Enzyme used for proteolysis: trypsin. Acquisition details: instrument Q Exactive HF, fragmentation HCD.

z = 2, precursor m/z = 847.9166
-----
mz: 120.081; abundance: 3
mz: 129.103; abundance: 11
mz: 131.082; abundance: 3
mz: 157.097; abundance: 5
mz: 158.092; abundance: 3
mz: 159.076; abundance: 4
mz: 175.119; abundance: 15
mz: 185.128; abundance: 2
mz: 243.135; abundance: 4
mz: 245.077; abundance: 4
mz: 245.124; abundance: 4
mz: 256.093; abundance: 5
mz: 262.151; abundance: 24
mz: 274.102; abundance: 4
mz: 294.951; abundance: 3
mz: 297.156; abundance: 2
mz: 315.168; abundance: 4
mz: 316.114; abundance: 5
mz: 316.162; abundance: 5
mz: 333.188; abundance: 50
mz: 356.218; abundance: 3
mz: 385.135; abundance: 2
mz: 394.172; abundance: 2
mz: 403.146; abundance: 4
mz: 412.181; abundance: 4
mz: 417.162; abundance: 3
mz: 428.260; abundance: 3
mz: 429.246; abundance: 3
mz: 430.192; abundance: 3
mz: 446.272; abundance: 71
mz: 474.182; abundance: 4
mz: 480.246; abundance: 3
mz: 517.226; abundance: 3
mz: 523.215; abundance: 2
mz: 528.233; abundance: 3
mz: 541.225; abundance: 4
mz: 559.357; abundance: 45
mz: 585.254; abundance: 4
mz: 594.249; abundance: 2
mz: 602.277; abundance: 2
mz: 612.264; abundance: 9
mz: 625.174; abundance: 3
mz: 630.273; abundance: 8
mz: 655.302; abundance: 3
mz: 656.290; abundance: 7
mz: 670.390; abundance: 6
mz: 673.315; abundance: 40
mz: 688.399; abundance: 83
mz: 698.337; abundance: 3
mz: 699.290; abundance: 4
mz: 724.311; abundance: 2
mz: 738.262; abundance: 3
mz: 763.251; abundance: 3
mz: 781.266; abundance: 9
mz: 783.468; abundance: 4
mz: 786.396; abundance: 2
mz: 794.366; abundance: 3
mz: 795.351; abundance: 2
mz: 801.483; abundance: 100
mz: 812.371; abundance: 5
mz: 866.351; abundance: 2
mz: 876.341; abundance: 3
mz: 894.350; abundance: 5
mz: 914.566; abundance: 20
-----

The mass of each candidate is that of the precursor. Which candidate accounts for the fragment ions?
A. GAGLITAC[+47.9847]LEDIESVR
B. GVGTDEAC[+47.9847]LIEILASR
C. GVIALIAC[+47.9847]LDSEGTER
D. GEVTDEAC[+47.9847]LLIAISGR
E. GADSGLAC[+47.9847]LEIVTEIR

(B)

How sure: strong
Interpreted peaks: {"129.103": "a2", "131.082": "internal GT-CO", "157.097": "b2", "158.092": "y1-NH3", "159.076": "internal GT", "175.119": "y1", "185.128": "internal LA", "243.135": "internal IE", "245.077": "internal DE", "245.124": "y2-NH3", "256.093": "internal GTD-H2O", "262.151": "y2", "274.102": "internal GTD", "297.156": "b4-H2O", "315.168": "b4", "316.114": "internal DEA", "316.162": "y3-NH3", "333.188": "y3", "356.218": "internal LIE", "403.146": "internal GTDE", "412.181": "b5-H2O", "417.162": "internal TDEA", "428.260": "y4-H2O", "429.246": "y4-NH3", "430.192": "b5", "446.272": "y4", "541.225": "b6-H2O", "559.357": "y5", "602.277": "a7", "612.264": "b7-H2O", "630.273": "b7", "670.390": "y6-H2O", "688.399": "y6", "763.251": "b8-H2O", "781.266": "b8", "783.468": "y7-H2O", "801.483": "y7", "866.351": "a9", "876.341": "b9-H2O", "894.350": "b9", "914.566": "y8"}